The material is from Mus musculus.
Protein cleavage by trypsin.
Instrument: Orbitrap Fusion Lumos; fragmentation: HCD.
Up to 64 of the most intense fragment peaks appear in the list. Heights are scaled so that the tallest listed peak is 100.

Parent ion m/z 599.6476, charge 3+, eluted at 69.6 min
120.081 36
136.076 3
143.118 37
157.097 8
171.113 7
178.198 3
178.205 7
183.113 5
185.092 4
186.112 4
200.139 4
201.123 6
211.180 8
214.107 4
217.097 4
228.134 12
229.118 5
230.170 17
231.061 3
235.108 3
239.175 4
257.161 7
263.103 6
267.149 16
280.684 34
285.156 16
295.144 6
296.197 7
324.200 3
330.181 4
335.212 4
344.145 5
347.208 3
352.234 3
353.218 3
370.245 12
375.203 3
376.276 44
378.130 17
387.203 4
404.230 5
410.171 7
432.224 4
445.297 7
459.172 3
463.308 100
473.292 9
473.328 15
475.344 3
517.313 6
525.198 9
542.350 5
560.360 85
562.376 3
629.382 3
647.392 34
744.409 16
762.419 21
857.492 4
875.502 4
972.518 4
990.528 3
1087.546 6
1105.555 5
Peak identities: 376.28 is y1, 463.31 is y2, 560.36 is y3, 280.68 is y3++, 647.39 is y4, 324.20 is y4++, 762.42 is y5, 875.50 is y6, 990.53 is y7, 1105.56 is y8, 171.11 is b2, 228.13 is b3, 285.16 is b4, 445.30 is y2-H2O, 542.35 is y3-H2O, 629.38 is y4-H2O, 744.41 is y5-H2O, 857.49 is y6-H2O, 972.52 is y7-H2O, 1087.55 is y8-H2O, 143.12 is a2, 200.14 is a3, 257.16 is a4, 157.10 is internal SP-CO, 185.09 is internal SP, 201.12 is internal DL-CO, 229.12 is internal DL, 231.06 is internal DD, 235.11 is internal FD-CO, 263.10 is internal FD, 267.15 is internal FF-CO, 295.14 is internal FF, 344.15 is internal DDL, 375.20 is internal GGIF, 378.13 is internal FDD, 410.17 is internal FFD, 459.17 is internal DDLD, 525.20 is internal FFDD, 120.08 is immonium F, 230.17 is whole tag
Best hit: GIGGIFFDDLDSPSK[TMT6plex] (confidence 0.99)
Mods: a TMT 6/10/11-plex tag on K15
Chemical formula: C79[13C]4H126N17[15N]O26
Calculated mass: 1795.9195 Da
Precursor error: +0.8 ppm
Explained intensity: 83%
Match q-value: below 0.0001
Species: Mus musculus
Measured neutral mass: 1795.921 Da